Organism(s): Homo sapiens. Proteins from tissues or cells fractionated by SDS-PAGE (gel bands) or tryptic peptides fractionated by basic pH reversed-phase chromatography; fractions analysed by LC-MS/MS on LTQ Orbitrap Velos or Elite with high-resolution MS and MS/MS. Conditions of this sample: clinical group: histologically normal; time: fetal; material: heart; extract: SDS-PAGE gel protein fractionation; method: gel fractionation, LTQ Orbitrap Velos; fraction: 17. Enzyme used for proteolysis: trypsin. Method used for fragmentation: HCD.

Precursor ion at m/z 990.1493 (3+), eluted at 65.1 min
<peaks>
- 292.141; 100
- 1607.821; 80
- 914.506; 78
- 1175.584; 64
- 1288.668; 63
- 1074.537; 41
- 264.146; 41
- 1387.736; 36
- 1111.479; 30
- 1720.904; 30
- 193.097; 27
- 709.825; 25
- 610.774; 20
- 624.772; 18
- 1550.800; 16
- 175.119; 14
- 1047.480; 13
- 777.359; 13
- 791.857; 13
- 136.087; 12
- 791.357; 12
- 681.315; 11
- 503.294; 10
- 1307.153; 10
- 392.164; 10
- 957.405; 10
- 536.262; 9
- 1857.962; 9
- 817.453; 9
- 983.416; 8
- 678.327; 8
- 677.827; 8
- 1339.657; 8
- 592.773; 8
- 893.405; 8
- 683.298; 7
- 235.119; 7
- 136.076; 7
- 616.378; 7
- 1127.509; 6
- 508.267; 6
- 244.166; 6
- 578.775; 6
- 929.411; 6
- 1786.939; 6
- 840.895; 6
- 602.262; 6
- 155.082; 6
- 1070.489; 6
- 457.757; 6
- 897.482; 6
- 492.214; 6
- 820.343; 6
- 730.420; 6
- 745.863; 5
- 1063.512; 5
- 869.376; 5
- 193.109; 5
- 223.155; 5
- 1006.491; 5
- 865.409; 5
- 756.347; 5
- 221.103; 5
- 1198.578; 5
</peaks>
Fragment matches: y1 175.119, y5 503.294, y6 616.378, y7 730.420, y8 817.453, y9 914.506, y9²⁺ 457.757, y10 1074.537, y11 1175.584, y12 1288.668, y13 1387.736, y14 1550.800, y15 1607.821, y16 1720.904, y17 1857.962, b6 683.298, b7 869.376, b8 983.416, b8²⁺ 492.214, b9 1111.479, b10²⁺ 624.772, b11²⁺ 681.315, b12²⁺ 709.825, b13²⁺ 791.357, b14²⁺ 840.895, y9-NH3 897.482, int(HP) 235.119, int(GHP) 292.141, imm Y 136.076, b13²⁺ 13C 791.857
Proposed sequence: [Acetyl]-AGHPFMWNQHLGYVLTC[Carbamidomethyl]PSNLGTGLR
Confidence: 99%
Source protein: Creatine kinase M-type (CKM, P06732)
Taxon: Homo sapiens
Precursor neutral mass: 2967.426 Da
Order not shown by the fragments: A1-M6, G22-L25